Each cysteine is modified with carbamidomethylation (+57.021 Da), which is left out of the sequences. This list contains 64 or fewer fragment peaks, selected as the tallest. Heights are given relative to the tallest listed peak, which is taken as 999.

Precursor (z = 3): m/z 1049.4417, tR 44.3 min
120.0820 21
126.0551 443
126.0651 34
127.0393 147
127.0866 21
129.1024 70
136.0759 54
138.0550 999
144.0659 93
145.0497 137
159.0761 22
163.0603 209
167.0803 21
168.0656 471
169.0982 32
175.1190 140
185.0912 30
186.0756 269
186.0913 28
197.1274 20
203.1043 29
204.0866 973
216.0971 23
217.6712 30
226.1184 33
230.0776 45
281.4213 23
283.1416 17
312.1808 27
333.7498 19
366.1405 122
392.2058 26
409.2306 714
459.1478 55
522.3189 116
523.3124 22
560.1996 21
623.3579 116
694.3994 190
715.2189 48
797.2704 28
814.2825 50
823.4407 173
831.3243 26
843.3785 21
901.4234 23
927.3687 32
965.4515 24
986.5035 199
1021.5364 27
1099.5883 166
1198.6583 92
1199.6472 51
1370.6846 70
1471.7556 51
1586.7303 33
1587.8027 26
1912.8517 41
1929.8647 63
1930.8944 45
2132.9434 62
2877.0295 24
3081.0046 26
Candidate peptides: none found

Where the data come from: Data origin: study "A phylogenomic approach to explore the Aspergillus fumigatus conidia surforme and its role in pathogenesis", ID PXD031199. The proteins had been digested by trypsin. The mass spectrometer was Q Exactive HF.